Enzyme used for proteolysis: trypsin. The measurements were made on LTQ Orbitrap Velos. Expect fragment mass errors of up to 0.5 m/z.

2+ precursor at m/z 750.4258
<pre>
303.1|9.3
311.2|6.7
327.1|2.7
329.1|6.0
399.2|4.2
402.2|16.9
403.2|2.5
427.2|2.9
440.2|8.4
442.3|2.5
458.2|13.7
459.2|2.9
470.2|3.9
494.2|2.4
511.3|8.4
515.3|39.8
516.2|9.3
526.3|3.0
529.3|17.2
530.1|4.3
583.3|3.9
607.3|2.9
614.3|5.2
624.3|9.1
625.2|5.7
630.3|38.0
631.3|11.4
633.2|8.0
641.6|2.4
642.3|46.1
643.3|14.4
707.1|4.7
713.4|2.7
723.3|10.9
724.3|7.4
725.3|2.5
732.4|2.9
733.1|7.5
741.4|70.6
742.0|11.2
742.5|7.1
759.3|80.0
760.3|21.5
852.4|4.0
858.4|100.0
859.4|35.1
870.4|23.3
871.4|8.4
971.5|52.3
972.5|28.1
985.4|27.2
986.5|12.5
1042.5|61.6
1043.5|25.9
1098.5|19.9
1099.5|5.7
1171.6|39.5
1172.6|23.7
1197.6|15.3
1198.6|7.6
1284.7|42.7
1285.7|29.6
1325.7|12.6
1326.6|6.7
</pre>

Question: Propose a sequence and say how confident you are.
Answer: SKLEALVEDLVQR
Est. probability: 0.99
Next best: none found

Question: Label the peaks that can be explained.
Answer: 858.4 y7; 759.3 y6; 1042.5 y9; 971.5 y8; 642.3 b6; 1284.7 y11; 515.3 y4; 1171.6 y10; 630.3 y5; 859.4 y7 iso1; 1285.7 y11 iso1; 972.5 y8 iso1; 985.4 b9; 1043.5 y9 iso1; 1172.6 y10 iso1; 870.4 b8; 760.3 y6 iso1; 1098.5 b10; 529.3 b5; 402.2 y3; 1197.6 b11; 643.3 b6 iso1; 458.2 b4; 1325.7 b12; 986.5 b9 iso1; 631.3 y5 iso1; 723.3 b7-H2O; 303.1 y2; 516.2 y4 iso1; 624.3 b6-H2O; 511.3 b5-H2O; 871.4 b8 iso1; 440.2 b4-H2O; 1198.6 b11 iso1; 1326.6 b12 iso1; 311.2 b3-H2O; 329.1 b3; 1099.5 b10 iso1; 614.3 a6; 707.1 y12++; 530.1 b5 iso1; 852.4 b8-H2O; 459.2 b4 iso1; 713.4 a7; 403.2 y3 iso1

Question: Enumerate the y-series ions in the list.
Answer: y2, y3, y4, y5, y6, y7, y8, y9, y10, y11 and y12.

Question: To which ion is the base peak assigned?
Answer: Peak m/z 858.4 -> y7: the last 7 residues (VEDLVQR), charge 1+.

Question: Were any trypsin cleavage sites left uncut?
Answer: 1 missed: after K2.

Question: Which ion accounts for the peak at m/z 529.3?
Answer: m/z 529.3 is labelled b5, which refers to the first 5 residues (SKLEA), charge 1+.